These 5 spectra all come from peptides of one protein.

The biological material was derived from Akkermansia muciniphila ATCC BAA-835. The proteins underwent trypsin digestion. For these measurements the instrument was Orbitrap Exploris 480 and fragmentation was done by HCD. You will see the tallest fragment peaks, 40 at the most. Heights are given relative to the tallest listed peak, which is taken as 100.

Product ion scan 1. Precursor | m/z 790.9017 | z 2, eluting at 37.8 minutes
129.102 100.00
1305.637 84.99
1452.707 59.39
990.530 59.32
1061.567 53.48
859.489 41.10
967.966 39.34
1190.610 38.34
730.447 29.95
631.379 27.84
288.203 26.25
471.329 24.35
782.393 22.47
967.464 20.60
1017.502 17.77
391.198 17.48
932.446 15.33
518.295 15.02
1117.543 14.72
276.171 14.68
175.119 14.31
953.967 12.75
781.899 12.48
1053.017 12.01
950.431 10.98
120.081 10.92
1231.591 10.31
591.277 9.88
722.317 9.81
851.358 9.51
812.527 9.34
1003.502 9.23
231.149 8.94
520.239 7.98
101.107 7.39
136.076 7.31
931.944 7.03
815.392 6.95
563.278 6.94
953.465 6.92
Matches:
1. KFDEAMEVLTELR - very high
Peak labels:
  1305.637 y11
  1452.707 y12
  990.530 y8
  1061.567 y9
  859.489 y7
  1190.610 y10
  730.447 y6
  631.379 y5
  288.203 y2
  782.393 p-NH3²⁺
  391.198 b3
  518.295 y4
  276.171 b2
  175.119 y1
  781.899 p-H2O²⁺
  950.431 b8
  120.081 F immonium
  591.277 b5
  722.317 b6
  851.358 b7
  520.239 b4
  101.107 a1

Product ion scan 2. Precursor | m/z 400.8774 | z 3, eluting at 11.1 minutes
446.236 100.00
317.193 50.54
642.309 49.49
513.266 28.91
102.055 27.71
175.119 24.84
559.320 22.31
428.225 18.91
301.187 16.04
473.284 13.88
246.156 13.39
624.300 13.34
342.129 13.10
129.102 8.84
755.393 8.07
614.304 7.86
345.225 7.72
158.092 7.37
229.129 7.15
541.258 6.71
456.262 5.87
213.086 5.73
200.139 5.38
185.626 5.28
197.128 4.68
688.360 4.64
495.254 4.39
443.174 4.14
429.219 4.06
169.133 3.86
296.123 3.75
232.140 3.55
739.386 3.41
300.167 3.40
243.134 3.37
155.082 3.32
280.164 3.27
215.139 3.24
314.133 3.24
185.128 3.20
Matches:
1. KATPDELEAAR - very high
Peak labels:
  446.236 y4
  317.193 y3
  642.309 b6
  513.266 b5
  102.055 E immonium
  175.119 y1
  559.320 y5
  428.225 y4-H2O
  301.187 b3
  246.156 y2
  624.300 b6-H2O
  342.129 PDE internal
  755.393 b7
  158.092 y1-NH3
  229.129 y2-NH3
  213.086 PD internal
  200.139 b2
  688.360 y6
  495.254 b5-H2O
  443.174 TPDE internal
  296.123 TPD-H2O internal
  300.167 y3-NH3
  243.134 EL internal
  280.164 y5²⁺
  215.139 EL-CO internal
  314.133 TPD internal

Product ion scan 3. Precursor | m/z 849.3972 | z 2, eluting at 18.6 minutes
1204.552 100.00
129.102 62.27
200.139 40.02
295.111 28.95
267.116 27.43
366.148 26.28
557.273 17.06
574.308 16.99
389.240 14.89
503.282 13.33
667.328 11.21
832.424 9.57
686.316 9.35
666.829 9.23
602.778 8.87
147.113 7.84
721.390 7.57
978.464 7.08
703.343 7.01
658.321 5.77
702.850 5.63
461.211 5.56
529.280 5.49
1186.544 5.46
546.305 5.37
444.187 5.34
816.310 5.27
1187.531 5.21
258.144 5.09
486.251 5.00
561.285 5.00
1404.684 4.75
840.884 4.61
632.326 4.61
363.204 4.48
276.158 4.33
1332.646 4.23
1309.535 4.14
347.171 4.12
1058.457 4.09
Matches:
1. MYAKPETMNAGDLEK - very high
Peak labels:
  1204.552 y11
  129.102 y1-H2O
  200.139 AK internal
  295.111 b2
  267.116 a2
  366.148 b3
  389.240 y3
  667.328 y12²⁺ iso1
  666.829 y12²⁺
  602.778 y11²⁺
  147.113 y1
  978.464 y9
  1186.544 y11-H2O
  1187.531 y11-NH3
  258.144 y2-H2O
  486.251 y4-H2O
  561.285 y5
  840.884 p-NH3²⁺
  632.326 y6
  363.204 YAK internal
  276.158 y2
  1332.646 y12

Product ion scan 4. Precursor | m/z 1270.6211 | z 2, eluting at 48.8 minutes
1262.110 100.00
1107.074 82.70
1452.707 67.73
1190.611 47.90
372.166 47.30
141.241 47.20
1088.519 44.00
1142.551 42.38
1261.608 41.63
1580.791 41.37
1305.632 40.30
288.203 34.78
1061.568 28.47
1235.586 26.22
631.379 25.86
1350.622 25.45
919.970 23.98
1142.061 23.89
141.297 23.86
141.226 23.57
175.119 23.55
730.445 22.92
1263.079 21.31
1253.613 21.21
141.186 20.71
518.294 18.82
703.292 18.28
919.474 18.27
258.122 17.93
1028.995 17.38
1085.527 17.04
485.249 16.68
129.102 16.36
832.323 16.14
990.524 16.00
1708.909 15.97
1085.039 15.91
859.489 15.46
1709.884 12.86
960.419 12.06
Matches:
1. AWNLCDEKKFDEAMEVLTELR - high
Peak labels:
  1262.110 p-NH3²⁺
  1452.707 y12
  1190.611 y10
  372.166 b3
  1088.519 b9
  1261.608 p-H2O²⁺
  1580.791 y13
  1305.632 y11
  288.203 y2
  1061.568 y9
  1235.586 b10
  631.379 y5
  1350.622 b11
  919.970 y15²⁺ iso1
  1142.061 y19²⁺
  175.119 y1
  730.445 y6
  518.294 y4
  703.292 b6
  919.474 y15²⁺
  258.122 b2
  485.249 b4
  832.323 b7
  990.524 y8
  1708.909 y14
  1085.039 y18²⁺
  859.489 y7
  960.419 b8

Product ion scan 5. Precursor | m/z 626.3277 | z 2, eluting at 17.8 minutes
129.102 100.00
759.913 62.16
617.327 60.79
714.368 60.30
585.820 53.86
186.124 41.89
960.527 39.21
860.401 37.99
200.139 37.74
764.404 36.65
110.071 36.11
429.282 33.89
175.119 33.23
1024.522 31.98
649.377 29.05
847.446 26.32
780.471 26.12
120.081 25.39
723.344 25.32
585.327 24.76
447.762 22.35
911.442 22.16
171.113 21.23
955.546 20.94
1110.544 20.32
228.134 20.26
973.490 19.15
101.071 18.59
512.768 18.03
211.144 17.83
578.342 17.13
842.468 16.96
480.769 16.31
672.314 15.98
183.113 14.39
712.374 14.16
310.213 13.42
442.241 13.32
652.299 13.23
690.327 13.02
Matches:
1. QVLM[+15.9949]DAFQKR - very high
Peak labels:
  617.327 p-H2O²⁺
  960.527 y8-CH4SO
  200.139 a2
  764.404 y6
  175.119 y1
  1024.522 y8
  649.377 y5
  847.446 y7-CH4SO
  120.081 F immonium
  911.442 y7
  228.134 b2
  101.071 a1
  512.768 y8²⁺
  578.342 y4
  480.769 y8-CH4SO²⁺
Probable second peptide in the scan: ATGKPLVVHLHASQFDR, 3+, precursor 626.01. Ions: y6 723.344, y7 860.401, y8 973.490, y9 1110.544

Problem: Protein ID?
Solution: Uncharacterized protein (Amuc_1473, B2UL22).

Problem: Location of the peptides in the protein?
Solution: KATPDELEAAR (68-78), MYAKPETMNAGDLEK (82-96), QVLMDAFQKR (249-258), AWNLCDEKKFDEAMEVLTELR (329-349), KFDEAMEVLTELR (337-349).

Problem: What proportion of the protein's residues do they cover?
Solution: 57 of the 408 residues, or 14%.